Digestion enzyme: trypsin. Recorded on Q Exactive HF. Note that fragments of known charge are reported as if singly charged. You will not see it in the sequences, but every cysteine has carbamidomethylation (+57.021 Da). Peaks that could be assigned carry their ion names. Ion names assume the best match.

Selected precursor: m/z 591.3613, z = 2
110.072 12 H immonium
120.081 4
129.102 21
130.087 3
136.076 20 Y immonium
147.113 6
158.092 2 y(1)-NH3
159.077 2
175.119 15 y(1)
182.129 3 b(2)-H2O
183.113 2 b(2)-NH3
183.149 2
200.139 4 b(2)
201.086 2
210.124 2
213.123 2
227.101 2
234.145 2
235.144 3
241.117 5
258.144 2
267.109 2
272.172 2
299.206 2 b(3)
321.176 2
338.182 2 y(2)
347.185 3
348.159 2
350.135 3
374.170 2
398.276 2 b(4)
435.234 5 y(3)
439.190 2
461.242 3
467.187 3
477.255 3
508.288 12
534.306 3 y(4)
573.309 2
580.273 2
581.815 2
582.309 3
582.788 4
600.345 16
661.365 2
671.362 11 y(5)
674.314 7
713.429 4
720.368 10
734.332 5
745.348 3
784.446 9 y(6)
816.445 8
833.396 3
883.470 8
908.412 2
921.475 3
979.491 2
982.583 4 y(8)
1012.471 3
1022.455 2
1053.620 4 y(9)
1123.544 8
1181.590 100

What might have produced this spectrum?
1. KAVVIHVPYR 99%

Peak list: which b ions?
b2, b3 and b4.

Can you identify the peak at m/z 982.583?
The signal at m/z 982.583 is annotated y(8): the last 8 residues (VVIHVPYR), charge 1+.